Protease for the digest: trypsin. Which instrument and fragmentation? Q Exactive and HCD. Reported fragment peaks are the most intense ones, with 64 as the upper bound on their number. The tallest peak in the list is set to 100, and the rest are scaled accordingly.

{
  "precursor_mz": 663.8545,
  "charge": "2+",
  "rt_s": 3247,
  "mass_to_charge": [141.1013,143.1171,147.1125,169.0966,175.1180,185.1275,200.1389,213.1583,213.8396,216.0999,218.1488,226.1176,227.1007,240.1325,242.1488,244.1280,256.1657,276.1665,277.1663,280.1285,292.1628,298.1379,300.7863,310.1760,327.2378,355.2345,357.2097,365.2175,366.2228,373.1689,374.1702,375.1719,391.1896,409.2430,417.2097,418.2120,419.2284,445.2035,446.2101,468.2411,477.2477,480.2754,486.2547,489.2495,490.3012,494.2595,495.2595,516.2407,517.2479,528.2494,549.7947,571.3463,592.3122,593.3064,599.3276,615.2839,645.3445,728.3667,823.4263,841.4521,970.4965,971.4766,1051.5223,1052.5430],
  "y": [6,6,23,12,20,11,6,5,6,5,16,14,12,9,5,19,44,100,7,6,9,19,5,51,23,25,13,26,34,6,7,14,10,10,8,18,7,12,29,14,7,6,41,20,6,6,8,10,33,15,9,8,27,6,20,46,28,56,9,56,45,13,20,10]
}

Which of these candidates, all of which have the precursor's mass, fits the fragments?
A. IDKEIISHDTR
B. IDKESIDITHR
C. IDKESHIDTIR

Choose A, IDKEIISHDTR. In terms of matched b and y ions, the counts are 12 for A, 6 for B and 7 for C.

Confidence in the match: 99%
Peak labels:
y1 175.1180
y2 276.1665
b3 357.2097
internal DKE 373.1689
y3-NH3 374.1702
y3 391.1896
b4-H2O 468.2411
b4 486.2547
y4 528.2494
y9++ 549.7947
y5 615.2839
y6 728.3667
y7-H2O 823.4263
y7 841.4521
y8 970.4965
b9 1051.5223